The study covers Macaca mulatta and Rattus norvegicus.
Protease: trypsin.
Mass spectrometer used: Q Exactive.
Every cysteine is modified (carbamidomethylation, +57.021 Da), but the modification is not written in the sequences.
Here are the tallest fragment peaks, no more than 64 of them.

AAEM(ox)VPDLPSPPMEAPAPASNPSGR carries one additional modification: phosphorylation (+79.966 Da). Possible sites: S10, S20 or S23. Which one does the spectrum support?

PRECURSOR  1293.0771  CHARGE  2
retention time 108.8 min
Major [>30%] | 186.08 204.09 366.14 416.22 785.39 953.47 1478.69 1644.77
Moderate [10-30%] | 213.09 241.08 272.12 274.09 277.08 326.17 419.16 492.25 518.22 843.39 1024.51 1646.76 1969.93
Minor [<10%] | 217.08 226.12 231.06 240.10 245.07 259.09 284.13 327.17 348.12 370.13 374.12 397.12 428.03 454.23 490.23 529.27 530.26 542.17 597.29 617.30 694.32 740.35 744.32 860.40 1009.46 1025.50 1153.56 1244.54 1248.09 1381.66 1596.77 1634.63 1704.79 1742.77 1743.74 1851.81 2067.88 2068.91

It is on S10, making the peptide AAEM(ox)VPDLPS(ph)PPMEAPAPASNPSGR. There is a fit between y8 at 785.39, y10 at 953.47 and y15 at 1478.69 and S10, and none between y8 at 785.39, y10 at 953.47 and y15 at 1478.69 and S20. The assignment to S10 agrees with y8 at 785.39, y10 at 953.47 and y15 at 1478.69, while the assignment to S23 does not.

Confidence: 99%
Fragment ions: y4 = 416.22 | y5 = 530.26 | y6 = 617.30 | y8 = 785.39 | y10 = 953.47 | y11 = 1024.51 | y12 = 1153.56 | y14 = 1381.66 | y15 = 1478.69 | y17 = 1742.77 | y20 = 2067.88 | b3 = 272.12 | b4 = 419.16 | b5 = 518.22 | b8 = 843.39 | y17-H3PO4 = 1644.77 | y20-H3PO4 = 1969.93 | b5-CH4SO = 454.23 | b10-H3PO4 = 1009.46 | a5 = 490.23 | internal PD = 213.09 | internal EM(ox) = 277.08 | internal PDL = 326.17 | internal AEM(ox) = 348.12